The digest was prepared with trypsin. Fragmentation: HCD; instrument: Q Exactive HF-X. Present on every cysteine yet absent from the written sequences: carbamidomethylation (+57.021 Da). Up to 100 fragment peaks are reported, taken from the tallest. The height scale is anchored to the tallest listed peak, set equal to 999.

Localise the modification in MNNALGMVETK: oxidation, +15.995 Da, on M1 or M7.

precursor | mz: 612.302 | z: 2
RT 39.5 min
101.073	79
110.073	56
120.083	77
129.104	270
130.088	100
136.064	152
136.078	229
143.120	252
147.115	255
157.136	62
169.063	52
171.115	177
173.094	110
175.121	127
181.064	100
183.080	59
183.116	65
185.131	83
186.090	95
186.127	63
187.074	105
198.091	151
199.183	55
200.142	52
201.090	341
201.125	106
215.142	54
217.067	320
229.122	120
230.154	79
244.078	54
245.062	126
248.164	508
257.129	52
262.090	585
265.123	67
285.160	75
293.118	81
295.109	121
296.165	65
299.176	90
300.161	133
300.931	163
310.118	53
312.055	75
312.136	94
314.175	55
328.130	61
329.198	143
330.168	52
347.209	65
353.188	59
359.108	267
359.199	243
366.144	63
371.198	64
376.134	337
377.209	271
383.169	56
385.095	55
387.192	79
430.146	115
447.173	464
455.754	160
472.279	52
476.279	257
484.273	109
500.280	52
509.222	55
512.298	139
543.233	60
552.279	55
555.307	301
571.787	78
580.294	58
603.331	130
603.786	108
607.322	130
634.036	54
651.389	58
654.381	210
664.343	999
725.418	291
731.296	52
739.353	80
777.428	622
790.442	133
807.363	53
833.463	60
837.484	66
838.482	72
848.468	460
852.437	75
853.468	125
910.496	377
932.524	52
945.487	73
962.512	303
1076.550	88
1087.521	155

Assigned site M1: M[+15.9949]NNALGMVETK. The signal assigned to b2 at 262.090, y6 at 664.343 and y7 at 777.428 is compatible with M1 and not with M7.

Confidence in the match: near certain
Annotated peaks: y6 = 664.343, y7 = 777.428, b2 = 262.090, y2 = 248.164, b4 = 447.173, y8 = 848.468, b3 = 376.134, y9 = 962.512, y3 = 377.209, y1-H2O = 129.104, b3-NH3 = 359.108, y4 = 476.279, y1 = 147.115, internal-LG-CO = 143.120, y3-H2O = 359.199, internal-LG = 171.115, b2-CH4SO = 198.091, y5 = 607.322, b2-NH3 = 245.062, internal-VE = 229.122, b4-NH3 = 430.146, prec-NH3++ = 603.786, internal-VE-CO = 201.125, y1-NH3 = 130.088, internal-NA = 186.090, b3-CH4SO = 312.136, internal-NAL = 299.176, y10 = 1076.550, internal-AL = 185.131, y2-H2O = 230.154, y9-NH3 = 945.487, internal-AL-CO = 157.136, b5-NH3 = 543.233, b2-H2O = 244.078, b7-NH3 = 731.296, internal-VET = 330.168